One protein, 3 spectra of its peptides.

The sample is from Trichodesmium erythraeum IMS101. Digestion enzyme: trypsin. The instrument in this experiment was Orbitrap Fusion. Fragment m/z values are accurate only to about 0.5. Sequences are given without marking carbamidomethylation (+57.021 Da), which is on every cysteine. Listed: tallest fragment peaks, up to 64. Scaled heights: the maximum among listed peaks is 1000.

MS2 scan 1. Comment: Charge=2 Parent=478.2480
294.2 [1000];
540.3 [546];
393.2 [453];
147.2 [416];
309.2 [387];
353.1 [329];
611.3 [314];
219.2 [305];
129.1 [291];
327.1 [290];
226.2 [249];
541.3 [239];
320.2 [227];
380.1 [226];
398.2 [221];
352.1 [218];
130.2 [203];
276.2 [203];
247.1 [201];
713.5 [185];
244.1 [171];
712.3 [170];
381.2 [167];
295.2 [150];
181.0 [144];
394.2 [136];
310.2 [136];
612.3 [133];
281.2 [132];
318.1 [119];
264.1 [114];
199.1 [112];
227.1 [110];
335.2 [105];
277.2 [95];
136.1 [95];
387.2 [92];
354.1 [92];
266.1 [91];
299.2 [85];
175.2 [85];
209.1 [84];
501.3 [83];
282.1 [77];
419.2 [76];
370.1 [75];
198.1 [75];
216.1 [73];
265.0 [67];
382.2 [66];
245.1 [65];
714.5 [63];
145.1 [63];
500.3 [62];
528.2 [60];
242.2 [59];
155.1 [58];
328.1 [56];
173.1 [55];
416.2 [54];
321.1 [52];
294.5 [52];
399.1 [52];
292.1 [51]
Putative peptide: ENTAFVFK (confidence 0.99)
Labelled peaks: 129.1 y1-18, 147.2 y1, 216.1 a2, 226.2 b2-18, 244.1 b2, 276.2 y2-18, 294.2 y2, 327.1 b3-18, 393.2 y3, 394.2 y3 isotope, 398.2 b4-18, 416.2 b4, 540.3 y4, 541.3 y4 isotope, 611.3 y5, 612.3 y5 isotope, 712.3 y6

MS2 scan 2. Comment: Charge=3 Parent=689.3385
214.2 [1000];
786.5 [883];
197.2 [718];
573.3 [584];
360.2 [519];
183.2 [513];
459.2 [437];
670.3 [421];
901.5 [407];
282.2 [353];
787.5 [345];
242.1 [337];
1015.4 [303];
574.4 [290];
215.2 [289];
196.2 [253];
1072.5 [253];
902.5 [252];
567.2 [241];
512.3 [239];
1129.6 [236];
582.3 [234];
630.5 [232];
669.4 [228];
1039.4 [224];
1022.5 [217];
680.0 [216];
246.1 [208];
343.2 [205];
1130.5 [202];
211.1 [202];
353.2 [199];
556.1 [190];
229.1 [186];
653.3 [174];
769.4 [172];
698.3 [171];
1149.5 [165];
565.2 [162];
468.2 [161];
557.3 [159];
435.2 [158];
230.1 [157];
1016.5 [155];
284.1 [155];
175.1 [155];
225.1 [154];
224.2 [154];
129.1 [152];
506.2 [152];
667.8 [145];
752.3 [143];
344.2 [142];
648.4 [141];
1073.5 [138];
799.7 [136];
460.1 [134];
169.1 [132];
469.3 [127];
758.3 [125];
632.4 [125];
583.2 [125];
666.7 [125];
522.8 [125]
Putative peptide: QIPIAANDNGGNDVNNVNAR (confidence 0.99)
Labelled peaks: 175.1 y1, 214.2 a2, 225.1 b2-17, 229.1 y2-17, 242.1 b2, 246.1 y2, 343.2 y3-17, 360.2 y3, 435.2 b4-17, 459.2 y4, 460.1 y4 isotope, 565.2 y11(2+), 573.3 y5, 574.4 y5 isotope, 669.4 y6-18, 670.3 y6-17, 680.0 y13(2+), 769.4 y7-17, 786.5 y7, 787.5 y7 isotope, 901.5 y8, 902.5 y8 isotope, 1015.4 y9, 1016.5 y9 isotope, 1072.5 y10, 1073.5 y10 isotope, 1129.6 y11, 1130.5 y11 isotope

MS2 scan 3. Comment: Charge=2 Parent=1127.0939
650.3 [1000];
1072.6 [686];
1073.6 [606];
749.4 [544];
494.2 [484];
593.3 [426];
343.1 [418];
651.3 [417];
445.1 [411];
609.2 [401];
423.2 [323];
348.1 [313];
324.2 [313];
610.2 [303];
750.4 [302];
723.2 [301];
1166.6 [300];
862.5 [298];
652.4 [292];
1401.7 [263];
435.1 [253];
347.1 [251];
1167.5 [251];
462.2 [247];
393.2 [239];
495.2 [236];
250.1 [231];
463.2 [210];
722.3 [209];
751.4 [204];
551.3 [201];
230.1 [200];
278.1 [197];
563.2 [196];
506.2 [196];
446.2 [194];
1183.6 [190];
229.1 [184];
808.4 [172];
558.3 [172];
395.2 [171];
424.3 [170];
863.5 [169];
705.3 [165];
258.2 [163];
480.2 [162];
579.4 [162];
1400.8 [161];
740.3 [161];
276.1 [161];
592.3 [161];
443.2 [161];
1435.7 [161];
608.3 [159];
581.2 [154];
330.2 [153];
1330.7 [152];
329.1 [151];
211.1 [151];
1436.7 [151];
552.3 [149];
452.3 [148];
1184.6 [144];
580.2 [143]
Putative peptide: IDNYSFIAEQPLIVGVAFEK (confidence 0.99)
Labelled peaks: 211.1 b2-18, 229.1 b2, 258.2 y2-18, 276.1 y2, 343.1 b3, 423.2 y3, 494.2 y4, 506.2 b4, 593.3 y5, 650.3 y6, 651.3 y6 isotope, 722.3 b6-18, 723.2 b6-17, 740.3 b6, 749.4 y7, 750.4 y7 isotope, 862.5 y8, 863.5 y8 isotope, 1072.6 y10, 1400.8 y13

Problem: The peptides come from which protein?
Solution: Peptidase-like (Tery_0783, Q117X1).

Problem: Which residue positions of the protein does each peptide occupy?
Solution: IDNYSFIAEQPLIVGVAFEK (167-186), ENTAFVFK (310-317), QIPIAANDNGGNDVNNVNAR (362-381).

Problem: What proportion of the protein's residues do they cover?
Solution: Coverage by residue: 48 of 451 (11%).